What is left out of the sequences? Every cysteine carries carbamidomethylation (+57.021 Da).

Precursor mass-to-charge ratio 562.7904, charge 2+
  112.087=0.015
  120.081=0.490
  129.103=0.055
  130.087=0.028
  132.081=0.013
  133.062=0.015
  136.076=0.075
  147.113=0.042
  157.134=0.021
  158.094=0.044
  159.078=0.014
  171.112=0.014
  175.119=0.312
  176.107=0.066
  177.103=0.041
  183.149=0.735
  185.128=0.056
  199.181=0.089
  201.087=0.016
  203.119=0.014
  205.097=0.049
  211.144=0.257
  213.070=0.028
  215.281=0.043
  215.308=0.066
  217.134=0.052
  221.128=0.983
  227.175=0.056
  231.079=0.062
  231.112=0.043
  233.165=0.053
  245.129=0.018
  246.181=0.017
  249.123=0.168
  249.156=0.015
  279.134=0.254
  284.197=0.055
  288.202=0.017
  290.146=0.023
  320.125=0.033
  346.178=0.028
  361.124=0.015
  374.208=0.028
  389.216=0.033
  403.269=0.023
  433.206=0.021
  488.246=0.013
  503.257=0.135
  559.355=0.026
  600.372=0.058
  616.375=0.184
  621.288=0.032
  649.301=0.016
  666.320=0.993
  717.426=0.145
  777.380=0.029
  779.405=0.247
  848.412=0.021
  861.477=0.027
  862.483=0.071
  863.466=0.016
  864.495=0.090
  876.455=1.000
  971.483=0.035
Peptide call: TFPIYNVDR
Estimated confidence: very high, 99%
Formula: C52H77N13O15; Monoisotopic mass: 1123.5662 Da; Precursor error: +0.0 ppm; Explained intensity: 74%; Backbone bonds with an ion: 7 of 8; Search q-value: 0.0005; Organism: Brachypodium distachyon; Observed mass: 1123.566 Da
Explained peaks:
  112.087=0.015 [imm R-NH3]
  120.081=0.490 [imm F]
  129.103=0.055 [none]
  130.087=0.028 [none]
  132.081=0.013 [none]
  133.062=0.015 [none]
  136.076=0.075 [imm Y]
  147.113=0.042 [none]
  157.134=0.021 [none]
  158.094=0.044 [y1-NH3]
  159.078=0.014 [none]
  171.112=0.014 [none]
  175.119=0.312 [y1]
  176.107=0.066 [none]
  177.103=0.041 [none]
  183.149=0.735 [internal-PI-CO]
  185.128=0.056 [none]
  199.181=0.089 [none]
  201.087=0.016 [none]
  203.119=0.014 [none]
  205.097=0.049 [none]
  211.144=0.257 [internal-PI]
  213.070=0.028 [none]
  215.281=0.043 [none]
  215.308=0.066 [none]
  217.134=0.052 [internal-FP-CO]
  221.128=0.983 [a2]
  227.175=0.056 [none]
  231.079=0.062 [none]
  231.112=0.043 [b2-H2O]
  233.165=0.053 [none]
  245.129=0.018 [internal-FP]
  246.181=0.017 [none]
  249.123=0.168 [b2]
  249.156=0.015 [none]
  279.134=0.254 [none]
  284.197=0.055 [none]
  288.202=0.017 [none]
  290.146=0.023 [y2]
  320.125=0.033 [none]
  346.178=0.028 [b3]
  361.124=0.015 [none]
  374.208=0.028 [internal-PIY]
  389.216=0.033 [y3]
  403.269=0.023 [none]
  433.206=0.021 [none]
  488.246=0.013 [none]
  503.257=0.135 [y4]
  559.355=0.026 [none]
  600.372=0.058 [none]
  616.375=0.184 [none]
  621.288=0.032 [none]
  649.301=0.016 [y5-NH3]
  666.320=0.993 [y5]
  717.426=0.145 [none]
  777.380=0.029 [none]
  779.405=0.247 [y6]
  848.412=0.021 [none]
  861.477=0.027 [none]
  862.483=0.071 [none]
  863.466=0.016 [none]
  864.495=0.090 [none]
  876.455=1.000 [y7]
  971.483=0.035 [none]

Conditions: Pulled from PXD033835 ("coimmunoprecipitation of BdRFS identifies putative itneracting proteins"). The specimen is from Brachypodium distachyon. Sample conditions: material: leaf; health: healthy; extract: co-immunoprecipitation eluate, in-gel trypsin digest. Digestion: trypsin. Recorded on Q Exactive HF. Processing: isotope clusters collapsed and converted to charge 1; other peaks left as measured.